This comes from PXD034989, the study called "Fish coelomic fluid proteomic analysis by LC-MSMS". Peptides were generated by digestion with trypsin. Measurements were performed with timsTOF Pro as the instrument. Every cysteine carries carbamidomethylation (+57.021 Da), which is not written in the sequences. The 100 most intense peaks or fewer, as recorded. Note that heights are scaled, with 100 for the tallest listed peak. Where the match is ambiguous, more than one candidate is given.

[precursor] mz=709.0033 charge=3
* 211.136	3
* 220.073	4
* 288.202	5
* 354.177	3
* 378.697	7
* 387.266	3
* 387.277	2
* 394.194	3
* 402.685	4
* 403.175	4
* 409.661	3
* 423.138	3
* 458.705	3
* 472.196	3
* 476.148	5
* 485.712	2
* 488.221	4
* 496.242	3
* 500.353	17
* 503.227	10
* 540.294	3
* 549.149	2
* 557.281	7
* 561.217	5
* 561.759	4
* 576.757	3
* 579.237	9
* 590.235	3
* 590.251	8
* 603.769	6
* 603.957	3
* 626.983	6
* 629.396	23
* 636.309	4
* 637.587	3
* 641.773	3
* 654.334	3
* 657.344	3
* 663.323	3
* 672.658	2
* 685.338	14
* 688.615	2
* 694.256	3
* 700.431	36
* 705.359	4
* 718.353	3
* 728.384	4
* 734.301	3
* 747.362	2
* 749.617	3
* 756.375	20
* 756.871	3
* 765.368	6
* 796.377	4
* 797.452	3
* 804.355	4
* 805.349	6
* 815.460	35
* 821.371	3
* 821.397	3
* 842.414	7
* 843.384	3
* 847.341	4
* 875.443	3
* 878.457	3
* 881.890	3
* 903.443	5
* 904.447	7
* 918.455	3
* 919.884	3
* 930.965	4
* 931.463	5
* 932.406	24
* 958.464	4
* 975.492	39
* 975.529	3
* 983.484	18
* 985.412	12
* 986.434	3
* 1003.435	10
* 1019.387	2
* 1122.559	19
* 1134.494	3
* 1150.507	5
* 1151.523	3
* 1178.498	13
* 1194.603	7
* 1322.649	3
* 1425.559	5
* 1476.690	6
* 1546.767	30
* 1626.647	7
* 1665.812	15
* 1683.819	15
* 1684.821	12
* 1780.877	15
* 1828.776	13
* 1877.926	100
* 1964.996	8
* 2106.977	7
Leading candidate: CSPPHPQQAFCDAEIVIR
Match probability: 99%
Chemical formula: C91H141N27O28S2 | Calculated mass: 2123.9881 Da | Precursor error: -0.0 ppm | Intensity explained: 60% | Bond coverage: 14 of 17 | Observed mass: 2123.988 Da
Peak assignments:
| m/z | ion |
|---|---|
| 220.073 | a2 |
| 288.202 | y2 |
| 354.177 | internal-PQQ |
| 387.266 | y3 |
| 500.353 | y4 |
| 557.281 | internal-PPHPQ |
| 561.217 | b5-H2O |
| 579.237 | b5 |
| 629.396 | y5 |
| 685.338 | internal-PPHPQQ |
| 700.431 | y6 |
| 765.368 | y13-NH3²⁺ |
| 797.452 | y7-H2O |
| 804.355 | b7 |
| 815.460 | y7 |
| 842.414 | y14²⁺ |
| 930.965 | y16-NH3²⁺ |
| 931.463 | y16-NH3²⁺ M+1 |
| 932.406 | b8 |
| 958.464 | y8-NH3 |
| 975.492 | y8 |
| 1003.435 | b9 |
| 1122.559 | y9 |
| 1150.507 | b10 |
| 1425.559 | b12 |
| 1546.767 | y13 |
| 1665.812 | y14-H2O |
| 1683.819 | y14 |
| 1684.821 | y14 M+1 |
| 1780.877 | y15 |
| 1877.926 | y16 |